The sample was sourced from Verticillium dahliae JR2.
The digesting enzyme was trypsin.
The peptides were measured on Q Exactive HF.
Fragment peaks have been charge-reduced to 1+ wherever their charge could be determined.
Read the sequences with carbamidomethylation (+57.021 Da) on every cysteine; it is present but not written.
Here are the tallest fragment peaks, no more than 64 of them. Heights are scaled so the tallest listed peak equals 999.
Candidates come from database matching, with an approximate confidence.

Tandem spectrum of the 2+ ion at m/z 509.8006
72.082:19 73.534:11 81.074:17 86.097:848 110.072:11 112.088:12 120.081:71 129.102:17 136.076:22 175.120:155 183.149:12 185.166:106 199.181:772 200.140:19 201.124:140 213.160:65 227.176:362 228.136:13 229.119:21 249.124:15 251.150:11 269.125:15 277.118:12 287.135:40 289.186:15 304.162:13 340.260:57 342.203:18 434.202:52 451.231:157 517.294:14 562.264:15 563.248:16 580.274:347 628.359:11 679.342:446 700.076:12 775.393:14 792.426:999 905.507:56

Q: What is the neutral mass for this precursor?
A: By the relation M = (m/z − 1.00728) × 2, M is 1017.587 Da.

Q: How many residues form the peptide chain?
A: Number of residues: 8.

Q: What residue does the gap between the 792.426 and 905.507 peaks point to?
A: The two peaks differ by 113.081; this matches leucine or isoleucine (L/I), residue mass 113.084.

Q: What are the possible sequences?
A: LILVEFER (99%)

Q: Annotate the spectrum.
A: immonium V = 72.082 | immonium L/I = 86.097 | immonium R-NH3 = 112.088 | immonium F = 120.081 | y1+ = 175.120 | int. LV-CO = 185.166 | a2+ = 199.181 | int. VE-CO = 201.124 | int. LV = 213.160 | b2+ = 227.176 | int. VE = 229.119 | int. EF-CO = 249.124 | int. EF = 277.118 | y2-NH3+ = 287.135 | y2+ = 304.162 | b3+ = 340.260 | int. LVE = 342.203 | y3-NH3+ = 434.202 | y3+ = 451.231 | y4-H2O+ = 562.264 | y4-NH3+ = 563.248 | y4+ = 580.274 | y5+ = 679.342 | y6-NH3+ = 775.393 | y6+ = 792.426 | y7+ = 905.507